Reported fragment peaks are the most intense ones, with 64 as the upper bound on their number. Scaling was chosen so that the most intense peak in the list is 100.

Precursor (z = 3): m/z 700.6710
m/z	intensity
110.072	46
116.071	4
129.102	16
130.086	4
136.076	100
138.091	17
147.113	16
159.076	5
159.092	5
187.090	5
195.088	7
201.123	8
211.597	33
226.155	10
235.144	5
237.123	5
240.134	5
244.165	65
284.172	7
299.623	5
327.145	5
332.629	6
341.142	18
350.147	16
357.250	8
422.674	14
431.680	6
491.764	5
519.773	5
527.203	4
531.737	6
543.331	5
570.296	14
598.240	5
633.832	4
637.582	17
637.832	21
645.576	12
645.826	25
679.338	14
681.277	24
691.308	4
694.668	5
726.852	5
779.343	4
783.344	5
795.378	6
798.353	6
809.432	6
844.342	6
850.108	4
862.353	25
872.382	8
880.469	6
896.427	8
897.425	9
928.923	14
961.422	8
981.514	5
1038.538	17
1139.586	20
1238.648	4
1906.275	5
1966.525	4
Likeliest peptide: HGM(ox)ANATYVTGTAEHWLPK
Match confidence: high
PTMs: oxidation on M3
Elemental formula: C93H138N26O28S
Precursor error: +0.8 ppm
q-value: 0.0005
Source protein: Uncharacterized RNA methyltransferase YfjO (yfjO, O31545)
Position in protein: 362-380
Neutral mass: 2098.991 Da
Stretches of unproven order: H1-G2, M3-N5, E14-H15
Ion assignments: imm. H (110.072), y1-H2O (129.102), y1-NH3 (130.086), imm. Y (136.076), y1 (147.113), internal TG (159.076), imm. W (159.092), b2 (195.088), internal VT (201.123), y2-H2O (226.155), y2 (244.165), b6 2+ (299.623), b7-H2O 2+ (341.142), b7 2+ (350.147), y3 (357.250), b8-H2O 2+ (422.674), b8 2+ (431.680), y9 2+ (519.773), b5 (527.203), b10 2+ (531.737), y4 (543.331), y10 2+ (570.296), b6 (598.240), prec-CH4SO 3+ (679.338), b7-H2O (681.277), prec-H2O 3+ (694.668), b15 2+ (779.343), b8-CH4SO (798.353), y6 (809.432), b8-H2O (844.342), b8 (862.353), b16 2+ (872.382), y7 (880.469), b9-CH4SO (897.425), b17 2+ (928.923), b9 (961.422), y8 (981.514), y9 (1038.538), y10 (1139.586), y11 (1238.648)

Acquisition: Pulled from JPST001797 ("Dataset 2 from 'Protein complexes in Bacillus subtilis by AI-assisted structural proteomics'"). Material from Bacillus subtilis subsp. subtilis str. 168 was analysed. Whole-cell crosslinking mass spectrometry maps protein-protein interactions in Bacillus subtilis. Cells were crosslinked in suspension with the cleavable crosslinker DSSO, lysed, and this dataset covers the cell debris (insoluble) proteome, digested, enriched and fractionated by strong cation exchange and peptide size exclusion chromatography. Interactions were used to validate AlphaFold-Multimer structural models. Proteolysis: trypsin. Spectrometer: Q Exactive HF.